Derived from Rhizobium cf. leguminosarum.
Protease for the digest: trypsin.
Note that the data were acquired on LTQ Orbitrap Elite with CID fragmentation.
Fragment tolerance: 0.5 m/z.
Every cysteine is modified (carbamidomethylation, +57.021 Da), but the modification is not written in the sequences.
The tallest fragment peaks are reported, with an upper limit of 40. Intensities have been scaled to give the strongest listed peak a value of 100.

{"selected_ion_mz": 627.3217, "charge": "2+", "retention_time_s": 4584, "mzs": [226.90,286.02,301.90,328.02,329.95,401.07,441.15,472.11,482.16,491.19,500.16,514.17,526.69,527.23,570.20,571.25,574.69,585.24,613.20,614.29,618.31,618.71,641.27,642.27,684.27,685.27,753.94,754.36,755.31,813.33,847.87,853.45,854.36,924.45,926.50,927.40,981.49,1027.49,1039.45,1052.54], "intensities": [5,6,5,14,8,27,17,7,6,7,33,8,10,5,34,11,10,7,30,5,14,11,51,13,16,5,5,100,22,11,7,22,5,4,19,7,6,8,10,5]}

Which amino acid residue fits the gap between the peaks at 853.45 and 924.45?
The residue mass of alanine (A) is 71.04, which matches the gap of 71.00.

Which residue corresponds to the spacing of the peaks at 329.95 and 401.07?
Taking the difference yields 71.12, in agreement with alanine (A), residue mass 71.04.

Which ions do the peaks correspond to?
mz,ion
226.90,y2 +AH
328.02,y3 +T
441.15,y4 +L
570.20,y5 +E
641.27,y6 +A
754.36,y7 +L
853.45,y8 +V
924.45,y9 +A
1039.45,y10 +D
329.95,b3 +VDD
401.07,b4 +A
500.16,b5 +V
613.20,b6 +L
684.27,b7 +A
813.33,b8 +E
926.50,b9 +L
1027.49,b10 +T
482.16,b5-H2O
472.11,a5
585.24,a6
618.31,precursor-H2O++
571.25,y5 iso1
614.29,b6 iso1
642.27,y6 iso1
685.27,b7 iso1
755.31,y7 iso1
854.36,y8 iso1
927.40,b9 iso1

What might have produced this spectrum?
VDDAVLAELTAH, 99%

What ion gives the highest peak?
m/z 754.36 is y7: the last 7 residues (LAELTAH), charge 1+.

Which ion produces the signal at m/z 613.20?
Peak m/z 613.20 -> b6: the first 6 residues (VDDAVL), charge 1+.